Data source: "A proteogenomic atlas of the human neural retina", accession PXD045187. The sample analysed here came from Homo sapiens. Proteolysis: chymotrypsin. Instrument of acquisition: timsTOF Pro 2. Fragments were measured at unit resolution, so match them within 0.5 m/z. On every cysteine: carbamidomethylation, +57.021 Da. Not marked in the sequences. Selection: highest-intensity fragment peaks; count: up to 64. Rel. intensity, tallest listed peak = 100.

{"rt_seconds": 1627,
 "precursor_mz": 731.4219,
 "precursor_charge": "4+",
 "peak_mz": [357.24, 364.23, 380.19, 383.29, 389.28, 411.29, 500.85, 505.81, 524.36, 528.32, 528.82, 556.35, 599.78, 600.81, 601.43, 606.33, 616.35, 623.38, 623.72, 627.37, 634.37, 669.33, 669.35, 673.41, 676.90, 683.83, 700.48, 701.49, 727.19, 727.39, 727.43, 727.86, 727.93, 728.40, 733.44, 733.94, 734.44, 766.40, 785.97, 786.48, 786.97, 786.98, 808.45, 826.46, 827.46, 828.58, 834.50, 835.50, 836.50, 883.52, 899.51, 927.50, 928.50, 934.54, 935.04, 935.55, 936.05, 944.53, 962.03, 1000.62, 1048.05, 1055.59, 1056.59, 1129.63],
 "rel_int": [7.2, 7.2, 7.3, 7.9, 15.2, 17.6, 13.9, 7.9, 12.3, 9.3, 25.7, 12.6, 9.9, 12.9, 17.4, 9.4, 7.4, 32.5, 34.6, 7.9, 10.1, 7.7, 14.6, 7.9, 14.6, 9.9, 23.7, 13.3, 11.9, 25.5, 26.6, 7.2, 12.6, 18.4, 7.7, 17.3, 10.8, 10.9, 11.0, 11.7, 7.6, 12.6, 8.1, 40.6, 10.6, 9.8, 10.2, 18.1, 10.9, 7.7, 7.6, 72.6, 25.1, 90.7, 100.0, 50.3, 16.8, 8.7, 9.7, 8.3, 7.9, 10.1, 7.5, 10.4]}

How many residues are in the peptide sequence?
It contains 27 residues.

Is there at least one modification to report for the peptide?
No, nothing to report.

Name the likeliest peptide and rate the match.
ATRQVGNVTKPTVIISQEGDKVVIRTL
Conf.: 99%
Other candidates: nothing close

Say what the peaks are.
ion	m/z
b(7)^2	364.23
y(3)	389.28
y(9)^2	500.85
b(10)^2 or a(5)	528.32
b(5)	556.35
y(5)	601.43
y(17)^3	623.72
b(12)^2	627.37
b(13)^2	676.90
y(6)	700.48
y(6) 13C	701.49
b(7)	727.43
b(14)^2	733.44
y(14)^2	785.97
b(8)-H2O	808.45
b(8)	826.46
b(8) 13C	827.46
y(7)	828.58
y(15)^2	835.50
a(9)	899.51
b(9)	927.50
b(9) 13C	928.50
y(17)^2	935.04
b(18)^2	962.03
y(9)	1000.62
b(20)^2	1048.05
b(10)	1055.59
b(10) 13C	1056.59
y(10)	1129.63

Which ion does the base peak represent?
You are looking at y(17)^2 at m/z 935.04, which corresponds to the last 17 residues (PTVIISQEGDKVVIRTL), charge 2+.

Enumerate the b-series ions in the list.
b5, b7, b8, b9, b10, b12, b13, b14, b18 and b20.